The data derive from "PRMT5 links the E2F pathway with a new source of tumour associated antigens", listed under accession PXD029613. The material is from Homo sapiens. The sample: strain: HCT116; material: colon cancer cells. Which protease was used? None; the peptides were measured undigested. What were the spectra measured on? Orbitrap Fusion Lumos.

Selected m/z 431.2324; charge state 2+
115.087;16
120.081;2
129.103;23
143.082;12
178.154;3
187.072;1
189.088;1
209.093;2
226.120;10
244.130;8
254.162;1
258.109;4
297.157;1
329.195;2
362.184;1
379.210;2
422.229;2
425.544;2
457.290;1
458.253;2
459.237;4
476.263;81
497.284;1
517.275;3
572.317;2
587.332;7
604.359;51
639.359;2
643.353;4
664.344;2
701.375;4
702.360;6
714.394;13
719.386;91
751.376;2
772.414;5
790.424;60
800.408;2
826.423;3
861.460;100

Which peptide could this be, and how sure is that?
AADKPRGF
ID confidence: 99%

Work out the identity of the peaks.
379.210 [y3] | 476.263 [y4] | 604.359 [y5] | 719.386 [y6] | 790.424 [y7] | 143.082 [b2] | 258.109 [b3] | 639.359 [b6] | 362.184 [y3-NH3] | 458.253 [y4-H2O] | 459.237 [y4-NH3] | 587.332 [y5-NH3] | 701.375 [y6-H2O] | 702.360 [y6-NH3] | 772.414 [y7-H2O] | 115.087 [a2] | 422.229 [precursor-H2O++] | 861.460 [precursor] | 187.072 [internal AD] | 244.130 [internal DK] | 254.162 [internal PR] | 497.284 [internal DKPR] | 120.081 [immonium F]

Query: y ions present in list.
y3, y4, y5, y6 and y7.